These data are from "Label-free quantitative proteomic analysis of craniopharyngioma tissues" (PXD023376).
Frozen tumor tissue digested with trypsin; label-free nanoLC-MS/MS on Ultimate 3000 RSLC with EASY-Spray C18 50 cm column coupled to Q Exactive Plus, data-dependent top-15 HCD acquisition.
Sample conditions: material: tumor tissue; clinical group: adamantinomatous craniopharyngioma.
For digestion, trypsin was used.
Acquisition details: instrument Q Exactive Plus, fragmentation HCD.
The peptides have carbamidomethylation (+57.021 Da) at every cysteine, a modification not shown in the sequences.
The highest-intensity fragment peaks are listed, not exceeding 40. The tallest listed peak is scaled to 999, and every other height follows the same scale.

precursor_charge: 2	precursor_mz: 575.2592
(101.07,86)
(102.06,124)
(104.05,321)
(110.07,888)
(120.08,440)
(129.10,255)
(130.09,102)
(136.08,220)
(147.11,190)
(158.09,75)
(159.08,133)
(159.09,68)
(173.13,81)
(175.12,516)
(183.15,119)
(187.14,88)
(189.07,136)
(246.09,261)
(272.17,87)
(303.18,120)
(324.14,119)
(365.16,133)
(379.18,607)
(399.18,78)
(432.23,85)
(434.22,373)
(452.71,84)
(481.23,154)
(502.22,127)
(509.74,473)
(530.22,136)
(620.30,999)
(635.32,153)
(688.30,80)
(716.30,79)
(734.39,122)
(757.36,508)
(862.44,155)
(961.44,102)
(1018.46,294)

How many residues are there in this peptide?
9 residues in total.

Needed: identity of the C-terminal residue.
R (arginine).

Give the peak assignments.
y1 +R 175.12; y2 +Q 303.18; y3 +M 434.22; y4 +W 620.30; y5 +H 757.36; y5²⁺ 379.18; y6²⁺ +F 452.71; y7 +G 961.44; y7²⁺ 481.23; y8 +G 1018.46; y8²⁺ 509.74; b2 +MG 189.07; b3 +G 246.09; b5 +FH 530.22; b6 +W 716.30; y1-NH3 158.09; a5 502.22; a6 688.30; internal HW 324.14; internal GGFH 399.18; imm Q 101.07; imm M 104.05; imm H 110.07; imm F 120.08; imm W 159.09

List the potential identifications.
1. MGGFHWMQR	very high, 99%

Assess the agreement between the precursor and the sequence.
Since the calculated m/z is 575.2577, the error works out to +2.7 ppm.

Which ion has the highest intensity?
m/z 620.30, ion y4, the last 4 residues (WMQR), charge 1+.

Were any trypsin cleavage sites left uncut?
No, none.

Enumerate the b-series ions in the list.
b2, b3, b5 and b6.